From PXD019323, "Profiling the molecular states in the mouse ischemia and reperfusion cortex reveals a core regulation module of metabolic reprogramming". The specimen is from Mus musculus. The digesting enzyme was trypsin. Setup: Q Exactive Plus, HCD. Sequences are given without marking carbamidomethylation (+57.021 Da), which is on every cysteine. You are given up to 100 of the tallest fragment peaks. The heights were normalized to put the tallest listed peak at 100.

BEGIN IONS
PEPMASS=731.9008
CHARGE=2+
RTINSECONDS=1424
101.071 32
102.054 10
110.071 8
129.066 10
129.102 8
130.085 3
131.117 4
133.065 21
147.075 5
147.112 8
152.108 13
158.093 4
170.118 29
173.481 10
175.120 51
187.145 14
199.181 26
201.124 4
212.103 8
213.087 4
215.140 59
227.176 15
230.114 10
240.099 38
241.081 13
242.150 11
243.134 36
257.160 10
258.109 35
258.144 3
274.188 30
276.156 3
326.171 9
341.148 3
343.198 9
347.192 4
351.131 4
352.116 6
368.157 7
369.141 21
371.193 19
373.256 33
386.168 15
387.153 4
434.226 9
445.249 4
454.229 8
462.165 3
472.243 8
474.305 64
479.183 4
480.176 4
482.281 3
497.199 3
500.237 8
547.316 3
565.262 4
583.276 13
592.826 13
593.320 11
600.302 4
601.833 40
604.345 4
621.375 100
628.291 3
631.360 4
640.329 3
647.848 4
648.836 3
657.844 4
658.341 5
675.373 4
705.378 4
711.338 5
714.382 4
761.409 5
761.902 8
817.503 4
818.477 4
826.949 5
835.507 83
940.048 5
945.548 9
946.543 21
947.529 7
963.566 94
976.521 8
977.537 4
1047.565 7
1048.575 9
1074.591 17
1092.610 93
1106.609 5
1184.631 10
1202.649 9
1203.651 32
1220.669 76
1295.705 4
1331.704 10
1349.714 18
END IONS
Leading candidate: IEQEQK[+86.0368]FTVVR - 0.90
Molecular formula: C65H107N17O21
Error: +2.9 ppm
Bonds covered: 10 of 10
Neutral mass: 1461.787 Da
Residues the ladder does not order: none
Peaks accounted for: 175.120: y1 | 274.188: y2 | 373.256: y3 | 474.305: y4 | 621.375: y5 | 835.507: y6 | 963.566: y7 | 1092.610: y8 | 1220.669: y9 | 1349.714: y10 | 243.134: b2 | 371.193: b3 | 500.237: b4 | 628.291: b5 | 158.093: y1-NH3 | 257.160: y2-NH3 | 604.345: y5-NH3 | 817.503: y6-H2O | 818.477: y6-NH3 | 945.548: y7-H2O | 946.543: y7-NH3 | 1074.591: y8-H2O | 1202.649: y9-H2O | 1203.651: y9-NH3 | 601.833: y9-H2O 2+ | 1331.704: y10-H2O | 215.140: a2 | 343.198: a3 | 472.243: a4 | 600.302: a5 | 201.124: internal TV | 230.114: internal EQ-CO | 240.099: internal EQ-H2O | 258.109: internal EQ | 368.157: internal QEQ-H2O | 369.141: internal EQE-H2O | 386.168: internal QEQ | 387.153: internal EQE | 101.071: Q immonium | 102.054: E immonium